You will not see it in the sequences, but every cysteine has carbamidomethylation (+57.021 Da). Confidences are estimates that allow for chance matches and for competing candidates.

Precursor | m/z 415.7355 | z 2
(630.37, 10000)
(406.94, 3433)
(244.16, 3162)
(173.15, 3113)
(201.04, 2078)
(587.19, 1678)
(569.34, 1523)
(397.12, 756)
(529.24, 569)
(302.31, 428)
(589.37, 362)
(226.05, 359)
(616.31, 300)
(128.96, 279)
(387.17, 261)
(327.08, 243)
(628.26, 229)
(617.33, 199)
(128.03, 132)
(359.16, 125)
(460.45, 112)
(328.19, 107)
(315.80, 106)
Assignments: y2+ +PK (244.16); y3+ +D (359.16); y5+ +IG (529.24); y6+ +T (630.37); b2+ +TV (201.04); b3+ +T (302.31); b6+ +IGD (587.19); y1-H2O+ (128.96); y2-H2O+ (226.05); b4-H2O+ (397.12); b6-H2O+ (569.34); a2+ (173.15); a4+ (387.17); precursor-H2O++ (406.94)
Interpretation: TVTIGDPK 0.98
Modifications: none | Monoisotopic mass: 829.4545 Da | Error: +2.3 ppm | Backbone bonds with an ion: 4 of 7 | Species: Acetobacterium wieringae | Cleavage: one end was not made by the enzyme | Order not fixed by the main ion series: T1-V2, I4-G5, P7-K8

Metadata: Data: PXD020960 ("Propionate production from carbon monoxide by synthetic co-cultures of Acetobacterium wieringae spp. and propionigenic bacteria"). Species in the dataset: Acetobacterium wieringae and Anaerotignum neopropionicum DSM 3847. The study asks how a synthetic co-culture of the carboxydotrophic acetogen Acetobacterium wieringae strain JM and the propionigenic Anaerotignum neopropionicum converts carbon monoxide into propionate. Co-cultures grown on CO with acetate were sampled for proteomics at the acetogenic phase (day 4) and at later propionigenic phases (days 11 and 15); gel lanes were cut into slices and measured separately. Conditions of this sample: strain: Acetobacterium wieringae strain JM + Anaerotignum neopropionicum DSM 3847; material: cell pellet; treatment: carbon monoxide with 20 mM acetate; medium: basal medium with 1 mM formate, 0.1 g/L yeast extract, 20 mM acetate, CO/N2/CO2 (50:30:20) headspace; time: day 15; extract: SDS lysate, in-gel trypsin digest; fraction: gel slice 4. Digestion of the proteins employed trypsin. Fragmentation by CID; spectra measured on LTQ Orbitrap. Low-resolution MS/MS; allow 0.5 m/z on fragment masses.